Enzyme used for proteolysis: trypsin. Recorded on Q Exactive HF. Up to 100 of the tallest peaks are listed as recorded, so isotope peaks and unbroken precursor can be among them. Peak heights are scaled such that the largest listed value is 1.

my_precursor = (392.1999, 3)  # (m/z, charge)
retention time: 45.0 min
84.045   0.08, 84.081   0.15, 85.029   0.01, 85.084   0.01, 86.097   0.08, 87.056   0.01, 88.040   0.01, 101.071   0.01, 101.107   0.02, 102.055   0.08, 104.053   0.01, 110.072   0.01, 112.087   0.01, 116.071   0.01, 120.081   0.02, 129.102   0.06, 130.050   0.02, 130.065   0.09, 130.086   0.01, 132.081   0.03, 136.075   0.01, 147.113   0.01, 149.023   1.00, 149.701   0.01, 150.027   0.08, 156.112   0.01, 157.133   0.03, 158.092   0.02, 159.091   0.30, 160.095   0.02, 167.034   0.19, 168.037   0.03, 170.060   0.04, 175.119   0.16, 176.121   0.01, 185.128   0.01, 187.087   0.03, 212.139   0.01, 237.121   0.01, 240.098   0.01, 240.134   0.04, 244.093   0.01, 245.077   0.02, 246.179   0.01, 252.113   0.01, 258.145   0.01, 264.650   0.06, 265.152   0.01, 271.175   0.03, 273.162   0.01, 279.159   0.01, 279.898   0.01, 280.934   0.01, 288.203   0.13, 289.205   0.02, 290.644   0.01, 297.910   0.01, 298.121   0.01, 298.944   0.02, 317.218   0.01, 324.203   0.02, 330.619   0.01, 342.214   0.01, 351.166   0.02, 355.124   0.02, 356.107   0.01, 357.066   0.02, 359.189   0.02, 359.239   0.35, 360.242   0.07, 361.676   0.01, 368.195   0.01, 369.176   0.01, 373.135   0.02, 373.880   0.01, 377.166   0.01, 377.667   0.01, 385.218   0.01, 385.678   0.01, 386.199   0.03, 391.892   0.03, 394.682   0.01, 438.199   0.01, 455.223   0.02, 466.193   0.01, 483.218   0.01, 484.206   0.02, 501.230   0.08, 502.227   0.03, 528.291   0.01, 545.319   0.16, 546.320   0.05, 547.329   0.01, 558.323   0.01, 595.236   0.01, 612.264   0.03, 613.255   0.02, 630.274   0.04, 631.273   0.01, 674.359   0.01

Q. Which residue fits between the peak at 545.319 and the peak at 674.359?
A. Peak-to-peak difference 129.040; matches glutamate (E), residue mass 129.043.

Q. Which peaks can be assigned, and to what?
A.
ion	m/z
y1	175.119
y2	288.203
y3	359.239
y4	545.319
y4++	273.162
y5	674.359
b2	258.145
b3	386.199
b4	501.230
b5	630.274
y1-NH3	158.092
y2-NH3	271.175
y3-NH3	342.214
y4-NH3	528.291
y4-NH3++	264.650
b2-H2O	240.134
b3-H2O	368.195
b3-NH3	369.176
b4-H2O	483.218
b4-NH3	484.206
b5-H2O	612.264
a1	101.107
AL-CO internal	157.133
AL internal	185.128
QD internal	244.093
DE internal	245.077
EQD-H2O internal	355.124
EQD internal	373.135
imm. E-H2O	84.045
imm. K-NH3	84.081
imm. L/I	86.097
imm. D	88.040
imm. Q	101.071
imm. E	102.055
imm. R-NH3	112.087
imm. W	159.091
imm. K-NH3 isotope	85.084
imm. W isotope	160.095
y1 isotope	176.121
y4-NH3++ isotope	265.152
y2 isotope	289.205
y3 isotope	360.242
y4 isotope	546.320
b5 isotope	631.273

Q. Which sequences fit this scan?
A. KEQDEWALR
P(correct): 99%

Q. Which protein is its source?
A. acetyl-CoA C-acetyltransferase (BATR1942_10390, A0ABM5LYN8), residues 173 to 181.